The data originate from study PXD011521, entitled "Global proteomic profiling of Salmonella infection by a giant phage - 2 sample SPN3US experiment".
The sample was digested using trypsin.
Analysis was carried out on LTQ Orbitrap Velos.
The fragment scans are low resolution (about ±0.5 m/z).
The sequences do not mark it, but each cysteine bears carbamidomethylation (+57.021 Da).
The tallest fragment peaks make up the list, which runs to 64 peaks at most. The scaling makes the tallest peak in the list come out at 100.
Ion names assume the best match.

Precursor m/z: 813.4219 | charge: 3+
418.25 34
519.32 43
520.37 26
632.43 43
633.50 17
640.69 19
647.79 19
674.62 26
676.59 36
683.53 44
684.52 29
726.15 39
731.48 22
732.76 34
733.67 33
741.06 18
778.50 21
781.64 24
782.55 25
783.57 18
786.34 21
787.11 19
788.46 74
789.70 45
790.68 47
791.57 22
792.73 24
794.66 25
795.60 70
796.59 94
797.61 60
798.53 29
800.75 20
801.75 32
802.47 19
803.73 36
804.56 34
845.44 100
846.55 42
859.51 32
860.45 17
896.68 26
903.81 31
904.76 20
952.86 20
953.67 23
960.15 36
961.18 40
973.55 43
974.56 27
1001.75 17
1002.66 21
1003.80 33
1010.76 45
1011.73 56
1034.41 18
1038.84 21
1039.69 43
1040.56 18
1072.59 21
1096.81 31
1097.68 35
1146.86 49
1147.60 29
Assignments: 640.69 (b13++), 676.59 (b14++), 726.15 (b15++), 781.64 (b16-H2O++), 790.68 (b16++), 802.47 (y8+), 859.51 (y9+), 860.45 (y9+ 13C), 953.67 (b20++), 1039.69 (b10+ or y22-H2O++), 1146.86 (b24++)
Likeliest peptide: KDVNPDEAVAIGAAVQ[Deamidated]GGVLTGEVK [0.45] or KDVNPDEAVAIGAAVQGGVLTGEVK picked at isotope +1 [0.15]
The extra dalton could be deamidation or an isotope peak.
Measured neutral mass: 2437.244 Da